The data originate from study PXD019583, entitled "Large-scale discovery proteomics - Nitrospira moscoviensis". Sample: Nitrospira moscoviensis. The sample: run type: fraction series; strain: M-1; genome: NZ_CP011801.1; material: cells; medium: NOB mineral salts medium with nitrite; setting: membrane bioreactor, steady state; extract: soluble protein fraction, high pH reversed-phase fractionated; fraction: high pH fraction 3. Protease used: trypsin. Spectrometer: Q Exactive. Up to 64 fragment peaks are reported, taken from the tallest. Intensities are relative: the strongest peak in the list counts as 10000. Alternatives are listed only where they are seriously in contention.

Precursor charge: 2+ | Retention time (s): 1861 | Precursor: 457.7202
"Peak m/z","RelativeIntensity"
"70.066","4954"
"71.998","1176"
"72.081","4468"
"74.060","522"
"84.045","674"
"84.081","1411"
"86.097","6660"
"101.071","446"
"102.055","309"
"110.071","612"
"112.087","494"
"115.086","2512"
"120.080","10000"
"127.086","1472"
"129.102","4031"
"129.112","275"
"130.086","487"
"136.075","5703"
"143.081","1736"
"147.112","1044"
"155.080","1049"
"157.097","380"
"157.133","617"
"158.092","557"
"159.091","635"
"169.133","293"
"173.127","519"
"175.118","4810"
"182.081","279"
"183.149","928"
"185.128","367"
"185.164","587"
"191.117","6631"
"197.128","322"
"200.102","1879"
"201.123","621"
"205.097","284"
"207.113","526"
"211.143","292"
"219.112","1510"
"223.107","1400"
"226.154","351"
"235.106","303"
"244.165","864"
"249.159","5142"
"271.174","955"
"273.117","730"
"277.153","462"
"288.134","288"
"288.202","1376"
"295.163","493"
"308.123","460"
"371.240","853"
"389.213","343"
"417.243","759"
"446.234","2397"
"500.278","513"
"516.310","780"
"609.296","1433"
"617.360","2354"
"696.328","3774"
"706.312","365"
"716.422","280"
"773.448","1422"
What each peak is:
175.118: y1 +R
389.213: y3 +VD
446.234: y4 +G
609.296: y5 +Y
696.328: y6 +S
219.112: b2 +AF
158.092: y1-NH3
273.117: y2-NH3
288.134: b3-H2O
191.117: a2
129.102: internal-GV-CO
157.097: internal-GV
207.113: internal-FS-CO
235.106: internal-FS
308.123: internal-SYG
72.081: imm(V)
112.087: imm(R-NH3)
120.080: imm(F)
129.112: imm(R)
136.075: imm(Y)
Peptide call: AFSYGVDR - 0.99
Mods: none; Matched intensity: 49%; From protein: Serine hydroxymethyltransferase (glyA, A0A0K2G6K8); Organism: Nitrospira moscoviensis; Measured neutral mass: 913.426 Da; Residues whose order the peaks leave open: A1-F2, V6-D7